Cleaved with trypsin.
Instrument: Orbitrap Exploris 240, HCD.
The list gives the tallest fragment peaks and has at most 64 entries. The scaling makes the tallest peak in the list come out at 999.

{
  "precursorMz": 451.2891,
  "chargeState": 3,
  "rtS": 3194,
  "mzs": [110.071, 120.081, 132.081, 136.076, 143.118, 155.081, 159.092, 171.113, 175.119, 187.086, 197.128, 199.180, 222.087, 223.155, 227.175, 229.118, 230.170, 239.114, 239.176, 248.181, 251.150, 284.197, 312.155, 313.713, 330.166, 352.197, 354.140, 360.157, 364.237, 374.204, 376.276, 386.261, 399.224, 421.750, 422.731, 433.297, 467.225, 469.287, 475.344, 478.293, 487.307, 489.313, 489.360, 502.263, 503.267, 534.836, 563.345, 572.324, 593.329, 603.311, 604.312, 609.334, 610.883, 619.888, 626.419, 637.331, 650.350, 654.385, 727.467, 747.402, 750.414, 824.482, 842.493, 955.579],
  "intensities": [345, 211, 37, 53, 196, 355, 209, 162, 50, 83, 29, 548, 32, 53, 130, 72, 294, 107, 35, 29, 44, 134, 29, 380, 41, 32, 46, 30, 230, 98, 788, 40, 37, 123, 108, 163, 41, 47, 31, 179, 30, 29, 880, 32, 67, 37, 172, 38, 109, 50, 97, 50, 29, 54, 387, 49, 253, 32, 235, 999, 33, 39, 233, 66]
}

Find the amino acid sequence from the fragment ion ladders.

For the precursor at m/z 451.2891 in charge state 3+, the neutral mass is 1350.845 Da.

y ions in order from the C-terminus, measured from water plus a proton (19.018):
y1 376.276: +357.258 = K(+229.16)
y2 489.360: +113.084 = L/I
y3 626.419: +137.059 = H
y4 727.467: +101.048 = T
y5 842.493: +115.026 = D
y6 955.579: +113.086 = L/I
Last y -> MH+ (whole peptide): 396.27 = a stretch that the mass alone does not identify

b series (read from the N-terminus; start 1.007, a proton):
b2 227.175: +226.168 = tentatively L/I + L/I
b3 284.197: +57.022 = G

Given the precursor mass, the b ion at 284.197 and the y ion at 955.579 break bonds that are 113.08 apart: L/I

So far the sequence reads (226.168 Da)GLLDTHLK[+229.1629], with masses in place of the unread parts. Mass does not tell L from I, so L stands for either.

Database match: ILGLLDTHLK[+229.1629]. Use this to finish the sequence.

226.168: IL, 226.168 by calculation
Calculated mass 1350.844 Da; observed 1350.845 Da.

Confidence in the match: very high, 99%
Fragment assignments: y1 (376.276); y2 (489.360); y3 (626.419); y3^2+ (313.713); y4 (727.467); y4^2+ (364.237); y5 (842.493); y5^2+ (421.750); y6 (955.579); y6^2+ (478.293); y7^2+ (534.836); y8^2+ (563.345); y9^2+ (619.888); b2 (227.175); b3 (284.197); y5-H2O (824.482); y6-H2O^2+ (469.287); y9-H2O^2+ (610.883); a2 (199.180); internal-LG-CO (143.118); internal-LG (171.113); internal-HL-CO (223.155); internal-LD (229.118); internal-TH (239.114); internal-HL (251.150); internal-LDT-H2O (312.155); internal-LDT (330.166); internal-THL (352.197); internal-DTH (354.140); internal-GLLD (399.224); internal-LDTH (467.225); immonium H (110.071); cleaved tag (230.170)